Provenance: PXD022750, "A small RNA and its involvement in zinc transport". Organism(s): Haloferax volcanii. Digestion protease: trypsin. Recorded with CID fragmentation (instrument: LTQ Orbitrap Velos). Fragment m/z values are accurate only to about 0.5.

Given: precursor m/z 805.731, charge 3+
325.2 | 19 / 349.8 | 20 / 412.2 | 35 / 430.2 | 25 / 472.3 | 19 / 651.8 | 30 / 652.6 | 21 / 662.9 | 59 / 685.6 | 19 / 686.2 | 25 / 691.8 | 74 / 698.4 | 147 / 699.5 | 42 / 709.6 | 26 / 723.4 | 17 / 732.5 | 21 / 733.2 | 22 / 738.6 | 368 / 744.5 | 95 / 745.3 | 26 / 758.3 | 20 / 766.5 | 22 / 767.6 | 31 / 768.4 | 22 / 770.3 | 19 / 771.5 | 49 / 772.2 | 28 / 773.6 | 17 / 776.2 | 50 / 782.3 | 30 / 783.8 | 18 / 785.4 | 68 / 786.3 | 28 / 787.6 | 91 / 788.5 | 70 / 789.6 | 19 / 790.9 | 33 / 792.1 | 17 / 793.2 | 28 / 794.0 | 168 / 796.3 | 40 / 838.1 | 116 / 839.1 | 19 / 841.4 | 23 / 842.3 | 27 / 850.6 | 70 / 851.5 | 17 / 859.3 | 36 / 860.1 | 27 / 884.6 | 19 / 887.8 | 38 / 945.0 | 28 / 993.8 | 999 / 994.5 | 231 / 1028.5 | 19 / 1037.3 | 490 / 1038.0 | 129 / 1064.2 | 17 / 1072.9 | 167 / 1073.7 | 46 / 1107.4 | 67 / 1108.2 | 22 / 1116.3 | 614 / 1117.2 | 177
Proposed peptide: ALSASPDVAEGDDRFSVPEPTVR, probability 0.98
Molecular formula: C103H163N29O38
Monoisotopic mass: 2414.1714 Da
Explained intensity: 52%
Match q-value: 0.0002
Precursor neutral mass: 2414.171 Da
Marked peaks: y6 at 698.4, y11^2 at 651.8, y15^2 at 838.1, y17^2 at 945.0, y18^2 at 993.8, y19^2 at 1037.3, y20^2 at 1072.9, y21^2 at 1116.3, y21^3 at 744.5, b5 at 430.2, b15^2 at 766.5, b5-H2O at 412.2, y6 M+1 at 699.5